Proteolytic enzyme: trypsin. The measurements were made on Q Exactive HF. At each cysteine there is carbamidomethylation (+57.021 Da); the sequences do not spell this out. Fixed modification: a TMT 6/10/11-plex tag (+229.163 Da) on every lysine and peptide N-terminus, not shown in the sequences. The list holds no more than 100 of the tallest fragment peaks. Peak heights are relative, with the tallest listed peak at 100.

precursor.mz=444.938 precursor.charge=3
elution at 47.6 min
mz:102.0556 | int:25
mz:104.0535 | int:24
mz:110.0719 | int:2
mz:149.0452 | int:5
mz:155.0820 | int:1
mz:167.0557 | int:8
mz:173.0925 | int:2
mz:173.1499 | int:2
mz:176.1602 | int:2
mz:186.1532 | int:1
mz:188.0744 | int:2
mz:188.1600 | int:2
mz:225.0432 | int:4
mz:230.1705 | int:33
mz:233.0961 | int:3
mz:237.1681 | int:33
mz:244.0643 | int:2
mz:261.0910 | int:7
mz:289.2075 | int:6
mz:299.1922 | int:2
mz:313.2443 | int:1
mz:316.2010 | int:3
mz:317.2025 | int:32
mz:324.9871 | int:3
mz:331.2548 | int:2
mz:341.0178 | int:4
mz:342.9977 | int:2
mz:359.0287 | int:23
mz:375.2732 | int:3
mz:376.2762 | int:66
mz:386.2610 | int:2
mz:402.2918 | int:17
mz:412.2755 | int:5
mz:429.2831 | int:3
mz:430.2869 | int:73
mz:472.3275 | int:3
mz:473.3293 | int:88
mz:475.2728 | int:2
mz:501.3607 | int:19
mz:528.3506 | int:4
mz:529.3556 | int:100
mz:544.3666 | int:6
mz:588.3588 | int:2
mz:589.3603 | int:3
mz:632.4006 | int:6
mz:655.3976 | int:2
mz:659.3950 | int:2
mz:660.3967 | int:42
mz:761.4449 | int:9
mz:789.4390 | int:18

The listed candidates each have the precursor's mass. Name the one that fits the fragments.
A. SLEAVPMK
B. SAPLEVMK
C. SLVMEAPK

Answer C: SLVMEAPK. Count the b and y ions that match: 3 for A, 2 for B and 9 for C.

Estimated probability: 99%
Peaks accounted for: y1 (376.2762), y2 (473.3293), y2++ (237.1681), y3 (544.3666), b1 (317.2025), b2 (430.2869), b3 (529.3556), b4 (660.3967), b5 (789.4390), y4-H2O (655.3976), b2-H2O (412.2755), a1 (289.2075), a2 (402.2918), a3 (501.3607), a4 (632.4006), a5 (761.4449), internal-ME-CO (233.0961), internal-ME (261.0910), Imm-E (102.0556), Imm-M (104.0535), cleaved tag (230.1705)